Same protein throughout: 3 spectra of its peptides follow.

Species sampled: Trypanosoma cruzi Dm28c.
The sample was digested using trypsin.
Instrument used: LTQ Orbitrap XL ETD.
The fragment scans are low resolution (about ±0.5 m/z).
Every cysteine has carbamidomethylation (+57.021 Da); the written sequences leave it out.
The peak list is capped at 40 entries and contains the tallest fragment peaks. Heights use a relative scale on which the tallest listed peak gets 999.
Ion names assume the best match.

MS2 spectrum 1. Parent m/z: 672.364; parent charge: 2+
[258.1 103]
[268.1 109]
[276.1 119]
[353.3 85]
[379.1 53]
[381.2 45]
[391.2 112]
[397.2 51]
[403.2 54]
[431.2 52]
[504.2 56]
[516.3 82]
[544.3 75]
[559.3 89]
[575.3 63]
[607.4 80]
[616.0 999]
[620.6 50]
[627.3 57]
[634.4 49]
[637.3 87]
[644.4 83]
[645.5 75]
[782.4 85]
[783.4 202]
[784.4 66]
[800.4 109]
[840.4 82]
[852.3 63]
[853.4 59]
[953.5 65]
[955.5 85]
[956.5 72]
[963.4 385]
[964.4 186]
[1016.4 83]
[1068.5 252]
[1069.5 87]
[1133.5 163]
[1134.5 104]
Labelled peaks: 258.1: y2-H2O; 268.1: b3; 276.1: y2; 353.3: a4; 381.2: b4; 391.2: y3; 504.2: y4; 516.3: a5; 544.3: b5; 575.3: y5; 616.0: y11++; 644.4: a6; 782.4: y7-H2O; 783.4: y7-NH3; 784.4: y7-NH3 isotope; 800.4: y7; 840.4: b8; 953.5: b9; 963.4: y8; 964.4: y8 isotope; 1068.5: b10; 1069.5: b10 isotope; 1133.5: y10; 1134.5: y10 isotope
Best hit: LPGLYQPAIDEK (confidence 0.99)

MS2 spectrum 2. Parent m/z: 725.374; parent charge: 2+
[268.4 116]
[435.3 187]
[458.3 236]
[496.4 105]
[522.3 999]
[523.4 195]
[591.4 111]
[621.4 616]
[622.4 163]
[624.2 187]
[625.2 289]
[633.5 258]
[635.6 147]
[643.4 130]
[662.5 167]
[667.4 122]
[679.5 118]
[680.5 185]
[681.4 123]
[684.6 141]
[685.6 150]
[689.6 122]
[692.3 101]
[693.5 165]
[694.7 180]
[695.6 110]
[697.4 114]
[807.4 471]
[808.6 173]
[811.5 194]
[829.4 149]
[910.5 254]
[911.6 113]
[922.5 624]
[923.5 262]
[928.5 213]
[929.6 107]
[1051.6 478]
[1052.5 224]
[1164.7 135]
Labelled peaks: 435.3: y3; 522.3: y4; 523.4: y4 isotope; 621.4: y5; 622.4: y5 isotope; 633.5: y10++; 643.4: b6; 807.4: y6; 808.6: y6 isotope; 811.5: b7-H2O; 829.4: b7; 910.5: b8-H2O; 911.6: b8-H2O isotope; 922.5: y7; 923.5: y7 isotope; 928.5: b8; 929.6: b8 isotope; 1051.6: y8; 1052.5: y8 isotope; 1164.7: y9
Best hit: LATLEDWVSM[Oxidation]LR (confidence 0.99)

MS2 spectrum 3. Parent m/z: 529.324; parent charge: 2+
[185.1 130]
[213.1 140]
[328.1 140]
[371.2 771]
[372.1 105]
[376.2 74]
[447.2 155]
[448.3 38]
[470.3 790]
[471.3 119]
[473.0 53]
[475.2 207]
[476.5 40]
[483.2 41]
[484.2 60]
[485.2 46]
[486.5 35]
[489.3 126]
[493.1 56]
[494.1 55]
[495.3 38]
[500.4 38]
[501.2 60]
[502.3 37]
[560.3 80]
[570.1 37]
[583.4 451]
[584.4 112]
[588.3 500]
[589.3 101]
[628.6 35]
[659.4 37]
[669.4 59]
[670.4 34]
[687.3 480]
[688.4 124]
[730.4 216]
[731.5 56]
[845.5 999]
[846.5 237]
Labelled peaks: 185.1: a2; 213.1: b2; 328.1: b3; 371.2: y3; 372.1: y3 isotope; 447.2: a4; 470.3: y4; 471.3: y4 isotope; 475.2: b4; 560.3: a5; 583.4: y5; 584.4: y5 isotope; 588.3: b5; 589.3: b5 isotope; 659.4: a6; 669.4: b6-H2O; 687.3: b6; 688.4: b6 isotope; 730.4: y6; 731.5: y6 isotope; 845.5: y7; 846.5: y7 isotope
Best hit: LVDFLVPVR (confidence 0.99)

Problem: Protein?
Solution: Putative calcium channel protein (TCDM_04066, V5BM96).

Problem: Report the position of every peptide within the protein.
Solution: LVDFLVPVR (4-12), LATLEDWVSMLR (82-93), LPGLYQPAIDEK (389-400).

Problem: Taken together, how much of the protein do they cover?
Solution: Covered: 33 of 517 residues = 6%.